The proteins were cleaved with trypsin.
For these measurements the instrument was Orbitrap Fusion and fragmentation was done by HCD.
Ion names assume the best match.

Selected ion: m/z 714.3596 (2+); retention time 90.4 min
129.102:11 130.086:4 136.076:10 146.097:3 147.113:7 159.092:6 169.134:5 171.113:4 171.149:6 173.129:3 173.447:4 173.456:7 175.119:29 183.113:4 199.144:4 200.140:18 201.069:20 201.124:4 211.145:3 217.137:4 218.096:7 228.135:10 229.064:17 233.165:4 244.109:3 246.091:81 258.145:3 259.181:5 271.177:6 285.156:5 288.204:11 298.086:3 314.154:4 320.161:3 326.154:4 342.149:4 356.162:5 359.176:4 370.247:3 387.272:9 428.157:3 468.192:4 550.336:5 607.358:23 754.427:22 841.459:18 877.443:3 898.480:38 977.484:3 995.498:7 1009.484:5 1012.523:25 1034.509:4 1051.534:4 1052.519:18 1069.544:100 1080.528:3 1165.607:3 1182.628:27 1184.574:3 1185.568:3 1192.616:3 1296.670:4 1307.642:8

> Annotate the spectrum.
imm. Y = 136.076, IG internal = 171.113, y1 = 175.119, NI-CO internal = 200.140, a2 = 218.096, NI internal = 228.135, b2-NH3 = 229.064, b2 = 246.091, y2-NH3 = 271.177, NIG internal = 285.156, y2 = 288.204, GYV internal = 320.161, b3-NH3 = 342.149, b3 = 359.176, y3-NH3 = 370.247, y3 = 387.272, y4 = 550.336, y5 = 607.358, y6 = 754.427, y7 = 841.459, y8 = 898.480, y9-NH3 = 995.498, y9 = 1012.523, y10-H2O = 1051.534, y10-NH3 = 1052.519, y10 = 1069.544, y11-NH3 = 1165.607, y11 = 1182.628, y12 = 1296.670

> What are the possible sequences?
MNIGNGSFGYVIR
Confidence: 99%

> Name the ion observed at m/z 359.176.
m/z 359.176 represents b3, namely the first 3 residues (MNI), charge 1+.

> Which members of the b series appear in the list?
b2 and b3.

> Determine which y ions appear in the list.
y1, y2, y3, y4, y5, y6, y7, y8, y9, y10, y11 and y12.

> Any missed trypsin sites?
Count: 0.